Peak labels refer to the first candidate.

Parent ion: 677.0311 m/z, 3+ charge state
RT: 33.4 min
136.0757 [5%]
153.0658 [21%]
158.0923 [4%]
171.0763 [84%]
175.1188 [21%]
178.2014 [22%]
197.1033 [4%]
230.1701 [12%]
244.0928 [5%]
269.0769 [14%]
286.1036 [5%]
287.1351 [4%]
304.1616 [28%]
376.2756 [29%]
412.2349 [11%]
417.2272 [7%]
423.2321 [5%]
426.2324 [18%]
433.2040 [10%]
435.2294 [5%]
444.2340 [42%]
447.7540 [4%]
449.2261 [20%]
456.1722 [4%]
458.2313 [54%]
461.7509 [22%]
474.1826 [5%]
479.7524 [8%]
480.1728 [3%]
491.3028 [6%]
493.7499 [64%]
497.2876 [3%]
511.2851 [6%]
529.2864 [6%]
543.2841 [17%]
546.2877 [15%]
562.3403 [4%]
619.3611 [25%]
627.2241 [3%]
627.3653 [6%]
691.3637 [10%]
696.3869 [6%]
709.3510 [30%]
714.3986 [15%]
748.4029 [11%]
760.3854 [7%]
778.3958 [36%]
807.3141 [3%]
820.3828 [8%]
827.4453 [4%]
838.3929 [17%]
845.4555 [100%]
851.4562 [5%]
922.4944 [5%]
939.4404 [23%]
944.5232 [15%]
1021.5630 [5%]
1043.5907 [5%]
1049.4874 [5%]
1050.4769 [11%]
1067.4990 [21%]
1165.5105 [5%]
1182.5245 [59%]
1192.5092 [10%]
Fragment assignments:
mz,ion
230.1701,tag ion
244.0928,int. GAD
376.2756,y1
423.2321,y6^2
449.2261,b6-18^2
458.2313,b6^2
491.3028,y2
493.7499,b7^2
543.2841,b8^2
562.3403,y3
619.3611,y4
627.3653,b4-64
691.3637,b4
714.3986,b5-64
748.4029,y5
760.3854,b5-18
778.3958,b5
827.4453,y6-18
845.4555,y6
851.4562,b6-64
922.4944,b7-64
944.5232,y7
1021.5630,b8-64
1043.5907,y8
Leading candidate: [TMT6plex]-M[Oxidation]VSQSHAVVPEGADK[TMT6plex]
ID confidence: 0.99
Elemental formula: C81[13C]8H147N21[15N]2O28S; Calculated mass: 2028.0716 Da; Mass error: -0.0 ppm; Share of listed intensity explained: 44%; Protein: Macrophage mannose receptor 1 (Mrc1, Q61830); Protein positions: 488-502; Organism: Mus musculus; Order not fixed by the main ion series: M1-Q4

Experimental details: organism=Mus musculus. The sample: run type: fraction series; material: liver; genotype: Hlcs floxed; time: 24 h fasted; tmt mix: eGFP-injected control and iCre-injected Hlcs liver knockout; fraction: 17. The protease used was trypsin. Mass spectrometer: Orbitrap Fusion Lumos. Fragmentation method: HCD.